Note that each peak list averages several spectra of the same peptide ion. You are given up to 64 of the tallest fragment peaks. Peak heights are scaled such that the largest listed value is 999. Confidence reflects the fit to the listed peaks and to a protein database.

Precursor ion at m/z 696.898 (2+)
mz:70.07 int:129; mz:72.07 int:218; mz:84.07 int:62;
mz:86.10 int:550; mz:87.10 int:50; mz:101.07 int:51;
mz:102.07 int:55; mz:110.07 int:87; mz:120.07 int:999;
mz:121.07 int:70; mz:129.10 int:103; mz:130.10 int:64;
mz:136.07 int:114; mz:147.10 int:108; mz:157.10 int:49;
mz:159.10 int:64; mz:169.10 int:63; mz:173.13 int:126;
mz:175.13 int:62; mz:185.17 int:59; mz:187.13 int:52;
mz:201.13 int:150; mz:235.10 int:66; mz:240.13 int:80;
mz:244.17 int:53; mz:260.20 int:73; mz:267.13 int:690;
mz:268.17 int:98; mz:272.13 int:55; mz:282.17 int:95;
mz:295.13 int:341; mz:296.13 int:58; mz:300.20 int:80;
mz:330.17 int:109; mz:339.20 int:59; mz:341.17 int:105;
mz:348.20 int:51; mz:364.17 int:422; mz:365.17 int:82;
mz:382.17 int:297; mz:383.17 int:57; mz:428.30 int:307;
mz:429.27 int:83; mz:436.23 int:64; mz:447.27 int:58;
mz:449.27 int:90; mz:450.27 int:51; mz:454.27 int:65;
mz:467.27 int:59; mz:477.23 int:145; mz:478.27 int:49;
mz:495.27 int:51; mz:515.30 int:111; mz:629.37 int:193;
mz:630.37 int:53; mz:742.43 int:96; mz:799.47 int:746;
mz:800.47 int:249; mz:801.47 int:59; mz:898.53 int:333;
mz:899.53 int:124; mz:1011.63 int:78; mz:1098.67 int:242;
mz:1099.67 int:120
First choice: FFSLVGINSPALK, probability 99%
Molecular formula: C67H105N15O17; Calculated monoisotopic mass: 1391.7813 Da; Bonds covered: 10 of 12; Protein: Cadherin-related family member 5 (Cdhr5, Q9JIK1); Residues: 177-189; Stretches of unproven order: P10-A11
Marked peaks:
mz:70.07 int:129 [imm P]; mz:72.07 int:218 [imm V]; mz:84.07 int:62 [?];
mz:86.10 int:550 [imm L/I]; mz:87.10 int:50 [?]; mz:101.07 int:51 [?];
mz:102.07 int:55 [?]; mz:110.07 int:87 [?]; mz:120.07 int:999 [?];
mz:121.07 int:70 [?]; mz:129.10 int:103 [y1-H2O]; mz:130.10 int:64 [?];
mz:136.07 int:114 [?]; mz:147.10 int:108 [y1]; mz:157.10 int:49 [?];
mz:159.10 int:64 [?]; mz:169.10 int:63 [?]; mz:173.13 int:126 [?];
mz:175.13 int:62 [?]; mz:185.17 int:59 [?]; mz:187.13 int:52 [?];
mz:201.13 int:150 [?]; mz:235.10 int:66 [?]; mz:240.13 int:80 [?];
mz:244.17 int:53 [?]; mz:260.20 int:73 [y2]; mz:267.13 int:690 [a2];
mz:268.17 int:98 [?]; mz:272.13 int:55 [?]; mz:282.17 int:95 [?];
mz:295.13 int:341 [b2]; mz:296.13 int:58 [?]; mz:300.20 int:80 [?];
mz:330.17 int:109 [?]; mz:339.20 int:59 [?]; mz:341.17 int:105 [?];
mz:348.20 int:51 [?]; mz:364.17 int:422 [b3-H2O]; mz:365.17 int:82 [b3-H2O isotope];
mz:382.17 int:297 [b3]; mz:383.17 int:57 [b3 isotope]; mz:428.30 int:307 [y4];
mz:429.27 int:83 [y4 isotope]; mz:436.23 int:64 [?]; mz:447.27 int:58 [?];
mz:449.27 int:90 [?]; mz:450.27 int:51 [?]; mz:454.27 int:65 [?];
mz:467.27 int:59 [a4]; mz:477.23 int:145 [b4-H2O]; mz:478.27 int:49 [?];
mz:495.27 int:51 [b4]; mz:515.30 int:111 [y5]; mz:629.37 int:193 [y6];
mz:630.37 int:53 [y6 isotope]; mz:742.43 int:96 [y7]; mz:799.47 int:746 [y8];
mz:800.47 int:249 [y8 isotope]; mz:801.47 int:59 [?]; mz:898.53 int:333 [y9];
mz:899.53 int:124 [y9 isotope]; mz:1011.63 int:78 [y10]; mz:1098.67 int:242 [y11];
mz:1099.67 int:120 [y11 isotope]

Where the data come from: The material is from Rattus norvegicus. For these spectra the fragmentation method was CID. The fragment scans are low resolution (about ±0.5 m/z).